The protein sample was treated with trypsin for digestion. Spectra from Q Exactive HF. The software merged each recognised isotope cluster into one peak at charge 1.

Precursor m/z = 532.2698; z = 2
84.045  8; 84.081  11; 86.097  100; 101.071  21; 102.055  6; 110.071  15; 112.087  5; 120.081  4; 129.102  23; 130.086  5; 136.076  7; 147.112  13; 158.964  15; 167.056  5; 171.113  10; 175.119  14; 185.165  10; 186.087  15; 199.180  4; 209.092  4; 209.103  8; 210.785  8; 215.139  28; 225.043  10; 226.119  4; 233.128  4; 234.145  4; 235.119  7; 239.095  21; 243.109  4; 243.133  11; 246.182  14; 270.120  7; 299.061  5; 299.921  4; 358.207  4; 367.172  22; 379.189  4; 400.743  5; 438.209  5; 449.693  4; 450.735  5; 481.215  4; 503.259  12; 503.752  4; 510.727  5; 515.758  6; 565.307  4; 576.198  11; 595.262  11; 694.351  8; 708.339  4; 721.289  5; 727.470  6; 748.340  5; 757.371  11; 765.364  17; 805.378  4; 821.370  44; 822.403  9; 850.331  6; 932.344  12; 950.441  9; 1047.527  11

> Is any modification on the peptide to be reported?
No, nothing to report.

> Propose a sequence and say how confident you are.
IGQGLNNPHN - 99%

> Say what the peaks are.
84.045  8 [imm. Q-NH3]; 84.081  11 [?]; 86.097  100 [imm. L/I]; 101.071  21 [imm. Q]; 102.055  6 [?]; 110.071  15 [imm. H]; 112.087  5 [?]; 120.081  4 [?]; 129.102  23 [?]; 130.086  5 [?]; 136.076  7 [?]; 147.112  13 [?]; 158.964  15 [?]; 167.056  5 [?]; 171.113  10 [b2]; 175.119  14 [?]; 185.165  10 [?]; 186.087  15 [?]; 199.180  4 [?]; 209.092  4 [?]; 209.103  8 [?]; 210.785  8 [?]; 215.139  28 [?]; 225.043  10 [?]; 226.119  4 [?]; 233.128  4 [?]; 234.145  4 [?]; 235.119  7 [?]; 239.095  21 [?]; 243.109  4 [internal GQG]; 243.133  11 [?]; 246.182  14 [?]; 270.120  7 [y2]; 299.061  5 [?]; 299.921  4 [?]; 358.207  4 [?]; 367.172  22 [y3]; 379.189  4 [?]; 400.743  5 [?]; 438.209  5 [?]; 449.693  4 [?]; 450.735  5 [?]; 481.215  4 [y4]; 503.259  12 [?]; 503.752  4 [?]; 510.727  5 [?]; 515.758  6 [?]; 565.307  4 [b6-H2O]; 576.198  11 [?]; 595.262  11 [y5]; 694.351  8 [?]; 708.339  4 [y6]; 721.289  5 [?]; 727.470  6 [?]; 748.340  5 [y7-NH3]; 757.371  11 [?]; 765.364  17 [y7]; 805.378  4 [?]; 821.370  44 [?]; 822.403  9 [?]; 850.331  6 [?]; 932.344  12 [?]; 950.441  9 [y9]; 1047.527  11 [?]

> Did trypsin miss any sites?
The peptide contains none.